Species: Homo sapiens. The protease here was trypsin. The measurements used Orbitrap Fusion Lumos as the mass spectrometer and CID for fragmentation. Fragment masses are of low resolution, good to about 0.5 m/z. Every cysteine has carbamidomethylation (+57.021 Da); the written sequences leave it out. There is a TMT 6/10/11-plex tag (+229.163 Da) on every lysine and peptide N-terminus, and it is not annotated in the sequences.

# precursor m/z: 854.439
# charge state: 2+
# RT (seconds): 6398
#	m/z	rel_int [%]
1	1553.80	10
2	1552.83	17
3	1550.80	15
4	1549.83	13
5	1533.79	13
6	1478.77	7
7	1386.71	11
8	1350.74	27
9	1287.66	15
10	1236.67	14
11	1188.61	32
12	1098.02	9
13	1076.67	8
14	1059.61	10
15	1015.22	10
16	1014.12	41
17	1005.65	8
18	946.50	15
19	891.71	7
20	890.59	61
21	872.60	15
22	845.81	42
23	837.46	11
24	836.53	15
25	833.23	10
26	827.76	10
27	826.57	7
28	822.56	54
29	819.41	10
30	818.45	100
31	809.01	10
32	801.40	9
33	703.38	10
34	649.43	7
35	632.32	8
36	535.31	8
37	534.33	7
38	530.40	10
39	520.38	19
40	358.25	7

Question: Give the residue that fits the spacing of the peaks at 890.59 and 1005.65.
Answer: Spacing 115.06 -> aspartate (D), residue mass 115.03.

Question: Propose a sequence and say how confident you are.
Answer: QNCADQIEVVFR
Est. probability: 0.99

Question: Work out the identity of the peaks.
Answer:
m/z 520.38: y4
m/z 649.43: y5 +E
m/z 890.59: y7 +QI
m/z 1005.65: y8 +D
m/z 1076.67: y9 +A
m/z 1236.67: y10 +C
m/z 1350.74: y11 +N
m/z 358.25: b1 +Q
m/z 632.32: b3 +NC
m/z 703.38: b4 +A
m/z 818.45: b5 +D
m/z 946.50: b6 +Q
m/z 1059.61: b7 +I
m/z 1188.61: b8 +E
m/z 1287.66: b9 +V
m/z 1386.71: b10 +V
m/z 1533.79: b11 +F
m/z 872.60: y7-H2O
m/z 801.40: b5-NH3
m/z 845.81: parent-H2O++
m/z 819.41: b5 isotope
m/z 891.71: y7 isotope

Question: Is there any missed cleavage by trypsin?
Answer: No site was missed.